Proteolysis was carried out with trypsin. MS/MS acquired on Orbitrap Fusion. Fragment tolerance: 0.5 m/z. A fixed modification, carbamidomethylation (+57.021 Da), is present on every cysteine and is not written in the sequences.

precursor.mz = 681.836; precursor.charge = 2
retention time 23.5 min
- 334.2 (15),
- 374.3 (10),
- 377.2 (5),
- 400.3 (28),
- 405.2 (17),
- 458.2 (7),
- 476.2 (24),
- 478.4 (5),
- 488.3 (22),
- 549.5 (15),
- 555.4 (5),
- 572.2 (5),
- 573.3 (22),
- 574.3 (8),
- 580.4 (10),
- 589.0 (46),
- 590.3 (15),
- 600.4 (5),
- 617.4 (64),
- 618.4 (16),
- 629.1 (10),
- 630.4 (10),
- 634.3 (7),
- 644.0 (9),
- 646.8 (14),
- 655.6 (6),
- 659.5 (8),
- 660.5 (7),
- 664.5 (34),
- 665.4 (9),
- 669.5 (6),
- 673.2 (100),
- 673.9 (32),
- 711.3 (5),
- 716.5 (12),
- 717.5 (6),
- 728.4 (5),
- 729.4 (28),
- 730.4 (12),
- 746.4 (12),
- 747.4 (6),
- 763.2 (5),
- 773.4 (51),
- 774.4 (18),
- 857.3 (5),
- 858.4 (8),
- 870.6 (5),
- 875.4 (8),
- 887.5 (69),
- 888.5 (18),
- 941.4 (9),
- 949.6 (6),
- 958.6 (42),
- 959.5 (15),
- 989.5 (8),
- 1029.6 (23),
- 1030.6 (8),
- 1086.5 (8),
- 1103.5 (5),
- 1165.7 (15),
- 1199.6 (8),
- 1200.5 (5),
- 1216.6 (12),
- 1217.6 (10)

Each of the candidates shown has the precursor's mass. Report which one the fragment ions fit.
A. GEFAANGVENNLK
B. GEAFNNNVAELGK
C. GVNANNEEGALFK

Select A (GEFAANGVENNLK). For the b and y ions, the match counts are 19 for A, 6 for B and 3 for C.

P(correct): 99%
Fragment matches: b3 = 334.2 | y3 = 374.3 | a4 = 377.2 | b4 = 405.2 | b5-H2O = 458.2 | b5 = 476.2 | y4 = 488.3 | b6-H2O = 572.2 | b6-NH3 = 573.3 | b6-NH3 M+1 = 574.3 | y11++ = 589.0 | y5-NH3 = 600.4 | y5 = 617.4 | y5 M+1 = 618.4 | b7-NH3 = 630.4 | prec-H2O++ = 673.2 | y6 = 716.5 | y6 M+1 = 717.5 | b8-H2O = 728.4 | b8-NH3 = 729.4 | b8-NH3 M+1 = 730.4 | b8 = 746.4 | b8 M+1 = 747.4 | y7 = 773.4 | y7 M+1 = 774.4 | b9-H2O = 857.3 | b9-NH3 = 858.4 | y8-NH3 = 870.6 | b9 = 875.4 | y8 = 887.5 | y8 M+1 = 888.5 | y9 = 958.6 | y9 M+1 = 959.5 | b10 = 989.5 | y10 = 1029.6 | y10 M+1 = 1030.6 | b11-NH3 = 1086.5 | b11 = 1103.5 | b12-NH3 = 1199.6 | b12-NH3 M+1 = 1200.5 | b12 = 1216.6 | b12 M+1 = 1217.6